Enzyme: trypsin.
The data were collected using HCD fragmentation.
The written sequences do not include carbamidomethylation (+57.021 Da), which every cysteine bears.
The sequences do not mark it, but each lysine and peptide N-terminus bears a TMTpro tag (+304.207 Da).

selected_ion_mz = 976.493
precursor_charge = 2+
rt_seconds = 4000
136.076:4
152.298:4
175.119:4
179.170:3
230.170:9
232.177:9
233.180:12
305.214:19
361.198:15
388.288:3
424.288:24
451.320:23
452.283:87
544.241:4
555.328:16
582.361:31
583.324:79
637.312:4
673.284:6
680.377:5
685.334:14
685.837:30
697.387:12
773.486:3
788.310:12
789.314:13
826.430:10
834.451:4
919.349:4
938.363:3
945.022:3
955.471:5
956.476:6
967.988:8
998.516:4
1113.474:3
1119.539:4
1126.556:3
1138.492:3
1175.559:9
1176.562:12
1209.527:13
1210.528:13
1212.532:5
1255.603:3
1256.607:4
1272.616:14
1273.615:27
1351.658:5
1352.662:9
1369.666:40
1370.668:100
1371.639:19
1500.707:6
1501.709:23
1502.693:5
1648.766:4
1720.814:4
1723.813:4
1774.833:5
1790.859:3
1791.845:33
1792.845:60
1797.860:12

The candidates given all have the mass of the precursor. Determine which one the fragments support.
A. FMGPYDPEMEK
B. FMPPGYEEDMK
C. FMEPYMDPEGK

The answer is B, FMPPGYEEDMK.

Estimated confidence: 99%
Peaks accounted for:
136.076  immonium Y
305.214  cleaved tag
424.288  a1
451.320  y1
452.283  b1
544.241  internal PPGYE
555.328  a2
582.361  y2
583.324  b2
673.284  internal PPGYEE
680.377  b3
685.334  y9++
697.387  y3
826.430  y4
834.451  b5
955.471  y5
956.476  y5 13C
967.988  precursor-NH3++
1126.556  b7
1175.559  y7
1176.562  y7 13C
1255.603  b8
1256.607  b8 13C
1272.616  y8
1351.658  y9-H2O
1369.666  y9
1500.707  y10